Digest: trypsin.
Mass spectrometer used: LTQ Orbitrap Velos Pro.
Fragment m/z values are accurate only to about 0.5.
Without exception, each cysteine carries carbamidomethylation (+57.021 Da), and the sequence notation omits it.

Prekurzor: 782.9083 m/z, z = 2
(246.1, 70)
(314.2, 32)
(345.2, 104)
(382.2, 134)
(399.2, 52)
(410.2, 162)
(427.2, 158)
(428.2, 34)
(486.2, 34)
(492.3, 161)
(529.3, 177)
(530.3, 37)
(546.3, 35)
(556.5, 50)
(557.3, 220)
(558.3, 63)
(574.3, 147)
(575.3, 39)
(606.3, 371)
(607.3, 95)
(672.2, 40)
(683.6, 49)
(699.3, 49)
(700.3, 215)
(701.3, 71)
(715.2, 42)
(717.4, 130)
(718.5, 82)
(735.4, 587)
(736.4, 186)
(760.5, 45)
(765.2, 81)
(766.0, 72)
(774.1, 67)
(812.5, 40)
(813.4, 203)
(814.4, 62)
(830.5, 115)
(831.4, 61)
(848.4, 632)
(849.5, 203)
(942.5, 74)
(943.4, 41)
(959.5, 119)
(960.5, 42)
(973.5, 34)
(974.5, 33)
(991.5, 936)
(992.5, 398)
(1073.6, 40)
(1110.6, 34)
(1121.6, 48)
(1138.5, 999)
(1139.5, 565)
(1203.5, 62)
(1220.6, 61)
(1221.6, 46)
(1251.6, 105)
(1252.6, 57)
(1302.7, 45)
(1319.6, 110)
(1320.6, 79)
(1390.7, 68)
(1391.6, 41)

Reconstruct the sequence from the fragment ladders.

At charge 2+, a precursor m/z of 782.9083 gives a neutral mass of 1563.802 Da.

y series, reading in from the C-terminus, initial value water plus a proton (19.018):
y2 246.1: +227.1 = a gap, perhaps A + R, or K/Q + V, or L/I + N
y3 345.2: +99.1 = V
y4 492.3: +147.1 = F
y5 606.3: +114.0 = N
y6 735.4: +129.1 = E
y7 848.4: +113.0 = L/I
y? 991.5: +143.1 = a gap, not read here
y? 1138.5: +147.0 = F
y? 1251.6: +113.1 = L/I
Remaining mass between the last y ion and MH+: 313.2 = a gap, not read here

In the b series, reading runs from the N-terminus and begins at a proton (1.007):
b? 314.2: +313.2 = a gap, not read here
b? 427.2: +113.0 = L/I
b? 574.3: +147.1 = F
b? 717.4: +143.1 = a gap, not read here
b? 830.5: +113.1 = L/I
b? 959.5: +129.0 = E
b? 1073.6: +114.1 = N
b? 1220.6: +147.0 = F
b? 1319.6: +99.0 = V
b? 1390.7: +71.1 = A
Gap from the last b ion to MH+ - H2O: 156.1 = R

Sequence with mass gaps: [313.2]LF[143.1]LENFVAR. Each L may be isoleucine.

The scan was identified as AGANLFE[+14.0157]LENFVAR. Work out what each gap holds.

AGAN accounts for the 313.2 gap (calc. 313.139).
E[+14.0157] accounts for the 143.1 gap (calc. 143.058).
Whole peptide: calculated 1563.805 Da, measured 1563.802.

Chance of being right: 90%
Ion assignments: 246.1 y(2); 345.2 y(3); 492.3 y(4); 606.3 y(5); 735.4 y(6); 848.4 y(7); 991.5 y(8); 1138.5 y(9); 1251.6 y(10); 314.2 b(4); 427.2 b(5); 574.3 b(6); 717.4 b(7); 830.5 b(8); 959.5 b(9); 1073.6 b(10); 1220.6 b(11); 1319.6 b(12); 1390.7 b(13); 973.5 y(8)-18; 1121.6 y(9)-17; 410.2 b(5)-17; 557.3 b(6)-17; 699.3 b(7)-18; 700.3 b(7)-17; 812.5 b(8)-18; 813.4 b(8)-17; 942.5 b(9)-17; 1203.5 b(11)-17; 1302.7 b(12)-17; 399.2 a(5); 546.3 a(6); 428.2 b(5) iso1; 558.3 b(6)-17 iso1; 575.3 b(6) iso1; 607.3 y(5) iso1; 701.3 b(7)-17 iso1; 736.4 y(6) iso1; 814.4 b(8)-17 iso1; 849.5 y(7) iso1; 943.4 b(9)-17 iso1; 960.5 b(9) iso1; 992.5 y(8) iso1; 1139.5 y(9) iso1; 1221.6 b(11) iso1; 1252.6 y(10) iso1; 1320.6 b(12) iso1; 1391.6 b(13) iso1